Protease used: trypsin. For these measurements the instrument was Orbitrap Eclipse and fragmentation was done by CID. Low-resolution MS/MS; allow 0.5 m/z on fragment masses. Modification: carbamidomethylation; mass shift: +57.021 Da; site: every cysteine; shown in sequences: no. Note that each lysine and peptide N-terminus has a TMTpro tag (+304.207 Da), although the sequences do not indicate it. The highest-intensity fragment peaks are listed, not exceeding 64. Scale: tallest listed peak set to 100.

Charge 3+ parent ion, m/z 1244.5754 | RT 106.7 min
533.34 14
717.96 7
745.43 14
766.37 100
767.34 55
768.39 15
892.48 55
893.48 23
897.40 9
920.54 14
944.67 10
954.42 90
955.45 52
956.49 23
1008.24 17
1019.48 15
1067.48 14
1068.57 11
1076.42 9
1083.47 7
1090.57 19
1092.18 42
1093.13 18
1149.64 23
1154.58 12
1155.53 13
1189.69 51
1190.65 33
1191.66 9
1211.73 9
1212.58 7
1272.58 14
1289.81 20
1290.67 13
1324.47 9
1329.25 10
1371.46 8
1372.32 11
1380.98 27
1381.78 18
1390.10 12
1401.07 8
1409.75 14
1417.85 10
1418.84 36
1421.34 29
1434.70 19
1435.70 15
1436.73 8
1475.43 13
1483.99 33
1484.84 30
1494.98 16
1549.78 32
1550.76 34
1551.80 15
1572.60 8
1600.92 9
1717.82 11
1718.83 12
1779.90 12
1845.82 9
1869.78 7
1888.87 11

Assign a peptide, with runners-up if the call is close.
{"DLPDFPSINMDPAGLDDEDDTSIGMPSLMYR": "confident"}

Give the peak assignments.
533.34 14 b2
717.96 7 b10++
745.43 14 b4
766.37 100 y6
767.34 55 y6 isotope
768.39 15 unknown
892.48 55 b5
893.48 23 b5 isotope
897.40 9 y7
920.54 14 unknown
944.67 10 b15++
954.42 90 y8
955.45 52 y8 isotope
956.49 23 unknown
1008.24 17 y18++
1019.48 15 unknown
1067.48 14 y9
1068.57 11 y9 isotope
1076.42 9 b7
1083.47 7 unknown
1090.57 19 unknown
1092.18 42 y20++
1093.13 18 unknown
1149.64 23 y21++
1154.58 12 y10
1155.53 13 unknown
1189.69 51 b8
1190.65 33 b8 isotope
1191.66 9 unknown
1211.73 9 unknown
1212.58 7 unknown
1272.58 14 unknown
1289.81 20 b21++
1290.67 13 unknown
1324.47 9 unknown
1329.25 10 unknown
1371.46 8 unknown
1372.32 11 y25++
1380.98 27 unknown
1381.78 18 unknown
1390.10 12 b23++
1401.07 8 unknown
1409.75 14 unknown
1417.85 10 unknown
1418.84 36 unknown
1421.34 29 unknown
1434.70 19 b10
1435.70 15 b10 isotope
1436.73 8 unknown
1475.43 13 unknown
1483.99 33 b25++
1484.84 30 unknown
1494.98 16 unknown
1549.78 32 b11
1550.76 34 b11 isotope
1551.80 15 unknown
1572.60 8 unknown
1600.92 9 unknown
1717.82 11 b13
1718.83 12 b13 isotope
1779.90 12 unknown
1845.82 9 unknown
1869.78 7 unknown
1888.87 11 unknown